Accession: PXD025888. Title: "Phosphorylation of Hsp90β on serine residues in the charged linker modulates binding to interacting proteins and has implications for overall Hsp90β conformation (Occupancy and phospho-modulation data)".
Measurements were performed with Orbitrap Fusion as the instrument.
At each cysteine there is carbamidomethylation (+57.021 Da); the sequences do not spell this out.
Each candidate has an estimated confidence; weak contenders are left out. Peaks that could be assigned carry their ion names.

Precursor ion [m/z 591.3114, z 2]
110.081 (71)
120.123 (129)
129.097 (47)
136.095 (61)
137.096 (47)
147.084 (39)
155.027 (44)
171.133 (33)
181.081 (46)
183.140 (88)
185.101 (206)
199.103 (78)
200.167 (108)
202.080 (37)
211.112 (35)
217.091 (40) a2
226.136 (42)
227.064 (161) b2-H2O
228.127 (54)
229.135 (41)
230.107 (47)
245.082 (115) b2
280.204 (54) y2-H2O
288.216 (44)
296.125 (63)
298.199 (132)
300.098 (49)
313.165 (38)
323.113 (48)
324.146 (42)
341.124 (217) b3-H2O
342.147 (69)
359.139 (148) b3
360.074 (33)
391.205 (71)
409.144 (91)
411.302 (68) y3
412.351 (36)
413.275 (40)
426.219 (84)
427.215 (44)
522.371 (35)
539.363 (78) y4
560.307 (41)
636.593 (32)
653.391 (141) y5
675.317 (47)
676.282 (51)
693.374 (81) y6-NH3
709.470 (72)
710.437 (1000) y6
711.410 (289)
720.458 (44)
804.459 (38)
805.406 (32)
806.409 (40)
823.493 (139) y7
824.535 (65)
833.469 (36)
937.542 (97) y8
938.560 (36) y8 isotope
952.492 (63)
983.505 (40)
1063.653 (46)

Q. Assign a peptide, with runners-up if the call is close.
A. EDNIGNQLLR[Label:13C(6)15N(4)] (near certain, 99%)

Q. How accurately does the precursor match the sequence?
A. The calculated value is m/z 591.3111, and the resulting error is +0.6 ppm.